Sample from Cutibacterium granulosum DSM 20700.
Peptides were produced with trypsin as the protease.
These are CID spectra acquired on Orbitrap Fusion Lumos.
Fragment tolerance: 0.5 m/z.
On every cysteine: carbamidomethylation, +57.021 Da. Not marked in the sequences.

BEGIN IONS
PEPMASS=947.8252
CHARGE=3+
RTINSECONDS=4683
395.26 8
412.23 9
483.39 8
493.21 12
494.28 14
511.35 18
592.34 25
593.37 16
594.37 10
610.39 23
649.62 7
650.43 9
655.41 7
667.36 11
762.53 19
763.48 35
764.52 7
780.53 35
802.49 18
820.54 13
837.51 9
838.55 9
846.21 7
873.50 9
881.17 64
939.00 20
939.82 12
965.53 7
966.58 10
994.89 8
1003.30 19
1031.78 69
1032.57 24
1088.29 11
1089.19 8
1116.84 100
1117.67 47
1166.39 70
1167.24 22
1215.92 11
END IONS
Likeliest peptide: NSPLVVGLGQGENFLASDVAAFIEHTR
Match confidence: 90%
Theoretical neutral mass: 2840.4457 Da
Error: +2.8 ppm
Explained intensity: 76%
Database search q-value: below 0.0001
Order not shown by the fragments: N1-S2, P3-L4, G11-E12, N13-L15, A16-A20, I23-R27
Identified fragments:
- b4-NH3 or y3-H2O, 395.26
- b4, 412.23
- b5-NH3, 494.28
- b5, 511.35
- b6-H2O, 592.34
- b6, 610.39
- b7-NH3, 650.43
- y5, 655.41
- b7, 667.36
- b8-H2O, 762.53
- b15++, 763.48
- b8, 780.53
- y6, 802.49
- b9-NH3, 820.54
- b9, 837.51
- y15++, 846.21
- y7, 873.50
- y25+++, 881.17
- y17++, 939.00
- b10, 965.53
- y18++, 1003.30
- y19++, 1031.78
- y20++, 1088.29
- y21++, 1116.84
- y22++, 1166.39
- y23++, 1215.92